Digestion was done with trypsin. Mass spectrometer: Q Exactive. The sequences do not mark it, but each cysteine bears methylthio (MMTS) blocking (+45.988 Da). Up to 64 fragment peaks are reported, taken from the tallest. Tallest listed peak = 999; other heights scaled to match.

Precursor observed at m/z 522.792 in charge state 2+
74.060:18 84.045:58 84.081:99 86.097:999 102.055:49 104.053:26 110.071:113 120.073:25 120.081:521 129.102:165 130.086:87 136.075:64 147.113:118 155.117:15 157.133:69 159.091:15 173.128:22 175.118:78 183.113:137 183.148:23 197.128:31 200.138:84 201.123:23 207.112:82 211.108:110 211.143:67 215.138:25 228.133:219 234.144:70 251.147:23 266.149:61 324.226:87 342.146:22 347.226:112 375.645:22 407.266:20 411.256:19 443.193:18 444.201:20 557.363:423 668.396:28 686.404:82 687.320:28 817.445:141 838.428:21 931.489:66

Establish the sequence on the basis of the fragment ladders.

Precursor m/z 522.792 at 2+ works out to 1043.569 Da neutral mass.

In the y series, reading runs from the C-terminus and begins at water plus a proton (19.018):
y1 147.113: +128.095 = K
y2 234.144: +87.031 = S
y3 347.226: +113.082 = L/I
y5 557.363: +210.137 = possibly L/I + P
y6 686.404: +129.041 = E
y7 817.445: +131.041 = M
y8 931.489: +114.044 = N
Going from the last y ion to the whole peptide (MH+): 113.09 = L/I

Combined: LNME<210.137>LSK. These steps give only the mass of each gap. Each L may be isoleucine.

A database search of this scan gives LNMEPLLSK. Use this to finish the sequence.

210.137: PL, 210.137 by calculation
Its calculated mass is 1043.569 Da, and the precursor gives 1043.569.

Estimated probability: 99%
Ions assigned:
Imm-L/I 86.097
y5 557.363
b2 228.133
y1-H2O 129.102
y7 817.445
internal LS-H2O 183.113
y1 147.113
y3 347.226
b2-NH3 211.108
Imm-K-NH3 84.081
internal PLL 324.226
y1-NH3 130.086
a2 200.138
y6 686.404
y2 234.144
internal PL 211.143
y8 931.489
Imm-E-H2O 84.045
Imm-E 102.055
y6-H2O 668.396
Imm-M 104.053
internal PL-CO 183.148
internal LS 201.123
internal LS-CO 173.128
b3-NH3 342.146
internal PLLS 411.256